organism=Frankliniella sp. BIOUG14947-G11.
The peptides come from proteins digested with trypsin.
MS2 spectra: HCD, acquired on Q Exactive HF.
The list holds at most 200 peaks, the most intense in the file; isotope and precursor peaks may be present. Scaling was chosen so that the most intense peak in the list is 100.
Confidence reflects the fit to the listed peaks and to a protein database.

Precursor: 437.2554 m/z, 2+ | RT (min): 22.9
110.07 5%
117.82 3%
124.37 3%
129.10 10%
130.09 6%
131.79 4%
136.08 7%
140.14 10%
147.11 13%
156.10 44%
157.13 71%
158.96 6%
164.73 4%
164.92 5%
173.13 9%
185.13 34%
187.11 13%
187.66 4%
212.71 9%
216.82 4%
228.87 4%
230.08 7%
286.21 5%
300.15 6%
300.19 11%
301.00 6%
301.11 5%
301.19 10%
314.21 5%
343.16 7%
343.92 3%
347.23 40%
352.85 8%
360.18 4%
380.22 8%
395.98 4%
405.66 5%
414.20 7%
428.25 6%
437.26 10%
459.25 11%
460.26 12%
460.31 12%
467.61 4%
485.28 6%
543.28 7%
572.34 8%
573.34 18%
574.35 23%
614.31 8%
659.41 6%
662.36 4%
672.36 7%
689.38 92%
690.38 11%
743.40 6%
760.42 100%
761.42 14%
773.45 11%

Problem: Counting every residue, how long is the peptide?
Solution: A total of 7 residues.

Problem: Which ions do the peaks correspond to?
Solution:
ion	m/z
y1 +K	147.11
y2 +K(+72.02)	347.23
y3 +L	460.31
y4 +N	574.35
y5 +D	689.38
y6 +A	760.42
b2 +LA	185.13
b3 +D	300.15
b4 +N	414.20
y1-H2O	129.10
y1-NH3	130.09
y5-NH3	672.36
y6-NH3	743.40
a2	157.13
prec-H2O++	428.25
internal DN	230.08
internal LK(+72.02)-CO	286.21
internal ADN	301.11
internal LK(+72.02)	314.21
internal DNL	343.16
internal DNLK(+72.02)	543.28
y5 M+1	690.38
y6 M+1	761.42

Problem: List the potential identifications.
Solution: LADNLK(+72.02)K
Estimated probability: 0.90

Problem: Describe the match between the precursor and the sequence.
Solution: We calculate m/z 437.2556, so the error is -0.6 ppm.